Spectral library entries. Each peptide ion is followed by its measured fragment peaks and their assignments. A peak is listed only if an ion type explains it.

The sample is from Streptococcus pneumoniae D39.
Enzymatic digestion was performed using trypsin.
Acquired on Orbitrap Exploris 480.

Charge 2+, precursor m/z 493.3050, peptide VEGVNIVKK
129.102[0.25] [y1-H2O]
130.086[0.08] [y1-NH3]
147.113[0.18] [y1]
201.123[0.73] [a2]
228.136[0.04] [int. NI]
228.170[0.05] [int. VK]
229.118[0.34] [b2]
257.199[0.03] [y2-H2O]
271.140[0.11] [int. GVN]
275.207[0.18] [y2]
286.140[0.11] [b3]
327.202[0.05] [int. VNI]
374.275[0.12] [y3]
379.251[0.06] [y7 2+]
384.223[0.20] [int. GVNI]
434.764[0.19] [y8-H2O 2+]
443.773[0.07] [y8 2+]
455.298[0.04] [int. NIVK]
487.358[0.04] [y4]
601.408[0.15] [y5]
612.341[0.06] [b6]
700.473[0.06] [y6]
740.464[0.03] [y7-NH3]
757.492[1.00] [y7]
868.530[0.07] [y8-H2O]
886.534[0.51] [y8]
Probability: 99%

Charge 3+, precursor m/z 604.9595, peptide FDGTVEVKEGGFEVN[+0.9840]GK
173.128[0.11] [int. TV-CO]
186.124[0.16] [y2-H2O]
201.124[0.19] [int. TV]
204.134[1.00] [y2]
228.173[0.15] [int. VK]
235.107[0.77] [a2]
256.093[0.18] [int. DGT-H2O]
263.103[0.46] [b2]
274.102[0.15] [int. DGT]
319.161[0.36] [y3]
387.189[0.24] [int. GTVE]
418.230[0.19] [y4]
533.260[0.18] [y10 2+]
638.307[0.16] [y12-H2O 2+]
696.860[0.20] [y13 2+]
747.375[0.19] [y14 2+]
751.366[0.17] [y7]
775.891[0.52] [y15 2+]
808.383[0.49] [y8]
833.403[0.41] [y16 2+]
919.423[0.26] [y9-H2O]
920.407[0.22] [y9-NH3]
937.420[0.72] [y9]
1065.516[0.73] [y10]
1164.587[0.33] [y11]
1293.628[0.18] [y12]
Probability: 99%